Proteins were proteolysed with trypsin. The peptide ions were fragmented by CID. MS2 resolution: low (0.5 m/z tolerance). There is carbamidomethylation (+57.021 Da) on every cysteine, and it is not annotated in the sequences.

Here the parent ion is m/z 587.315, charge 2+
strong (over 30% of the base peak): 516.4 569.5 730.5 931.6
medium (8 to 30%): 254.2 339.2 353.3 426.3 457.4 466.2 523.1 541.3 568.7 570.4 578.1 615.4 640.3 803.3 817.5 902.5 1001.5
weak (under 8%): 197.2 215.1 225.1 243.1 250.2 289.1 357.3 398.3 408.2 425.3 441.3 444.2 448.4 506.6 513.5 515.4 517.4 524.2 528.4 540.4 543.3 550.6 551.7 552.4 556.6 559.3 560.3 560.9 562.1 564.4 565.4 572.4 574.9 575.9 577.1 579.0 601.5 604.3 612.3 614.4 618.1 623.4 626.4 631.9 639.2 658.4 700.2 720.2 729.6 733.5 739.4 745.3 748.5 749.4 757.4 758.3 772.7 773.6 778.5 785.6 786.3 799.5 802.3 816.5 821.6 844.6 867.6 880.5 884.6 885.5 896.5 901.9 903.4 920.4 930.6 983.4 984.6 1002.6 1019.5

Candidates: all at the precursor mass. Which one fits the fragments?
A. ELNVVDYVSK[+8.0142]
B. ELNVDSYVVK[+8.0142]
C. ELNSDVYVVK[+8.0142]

ELNSDVYVVK[+8.0142], listed as C. b and y ions matched: 7 for A, 13 for B and 17 for C.

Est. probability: 99%
What each peak is: [(215.1, "a2"), (225.1, "b2-H2O"), (243.1, "b2"), (254.2, "y2"), (339.2, "b3-H2O"), (353.3, "y3"), (426.3, "b4-H2O"), (457.4, "y8-H2O++"), (466.2, "y8++"), (516.4, "y4"), (517.4, "y4 13C"), (523.1, "y9++"), (541.3, "b5-H2O"), (615.4, "y5"), (640.3, "b6-H2O"), (730.5, "y6"), (799.5, "y7-H2O"), (803.3, "b7-H2O"), (817.5, "y7"), (902.5, "b8-H2O"), (920.4, "b8"), (931.6, "y8"), (1001.5, "b9-H2O"), (1019.5, "b9")]